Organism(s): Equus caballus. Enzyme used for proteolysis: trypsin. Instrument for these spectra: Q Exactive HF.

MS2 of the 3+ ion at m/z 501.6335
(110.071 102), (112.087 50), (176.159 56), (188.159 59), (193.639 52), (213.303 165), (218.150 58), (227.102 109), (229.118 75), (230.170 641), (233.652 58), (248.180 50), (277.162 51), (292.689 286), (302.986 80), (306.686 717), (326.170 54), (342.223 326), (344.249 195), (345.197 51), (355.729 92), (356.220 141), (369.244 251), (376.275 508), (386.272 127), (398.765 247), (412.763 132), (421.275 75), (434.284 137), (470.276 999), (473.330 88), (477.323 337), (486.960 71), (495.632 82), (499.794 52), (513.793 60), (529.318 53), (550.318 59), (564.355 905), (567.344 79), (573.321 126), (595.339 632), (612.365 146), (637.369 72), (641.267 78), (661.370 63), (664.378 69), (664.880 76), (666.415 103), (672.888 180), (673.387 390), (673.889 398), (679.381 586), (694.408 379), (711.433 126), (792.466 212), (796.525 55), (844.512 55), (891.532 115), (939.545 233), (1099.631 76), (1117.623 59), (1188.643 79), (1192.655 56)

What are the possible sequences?
  (+229.16)-RPEVLDSTK(+229.16) - 99%

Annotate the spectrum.
376.275: y1, 477.323: y2, 564.355: y3, 679.381: y4, 792.466: y5, 891.532: y6, 1117.623: y8, 386.272: b1, 193.639: b1++, 612.365: b3, 306.686: b3++, 711.433: b4, 356.220: b4++, 412.763: b5++, 939.545: b6, 470.276: b6++, 513.793: b7++, 661.370: y4-H2O, 550.318: y8-H2O++, 233.652: b2-NH3++, 595.339: b3-NH3, 694.408: b4-NH3, 495.632: p-H2O+++, 227.102: internal PE, 229.118: internal EV, 326.170: internal PEV, 112.087: immonium R-NH3, 230.170: cleaved tag